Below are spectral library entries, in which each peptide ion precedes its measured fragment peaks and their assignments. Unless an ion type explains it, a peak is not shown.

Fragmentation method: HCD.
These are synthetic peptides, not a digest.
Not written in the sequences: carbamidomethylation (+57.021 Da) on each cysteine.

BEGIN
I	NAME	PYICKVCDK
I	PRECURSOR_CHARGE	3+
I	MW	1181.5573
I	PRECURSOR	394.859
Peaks
129.102: 58 y1-18
130.087: 20 y1-17
133.043: 13 Imm-C(cam)
136.076: 59 Imm-Y
147.113: 24 y1
233.129: 95 a2
249.160: 91 internal-YI-28
261.124: 59 b2
262.142: 17 y2
274.122: 15 internal-IC
276.065: 7 internal-CD
277.155: 18 internal-YI
289.133: 22 internal-CK
374.207: 16 b3
381.205: 7 b6(2+)
388.201: 9 internal-CKV
389.188: 11 precursor-17(3+)
396.674: 7 y6-17(2+)
405.187: 74 y6(2+)
422.171: 70 y3
437.185: 8 internal-YIC
461.728: 81 y7(2+)
501.286: 7 internal-ICKV
518.733: 9 b8(2+)
521.239: 61 y4
534.241: 11 b4
543.260: 100 y8(2+)
649.334: 34 y5
792.345: 7 y6-17
809.365: 71 y6
922.450: 6 y7
END
ID confidence: 99%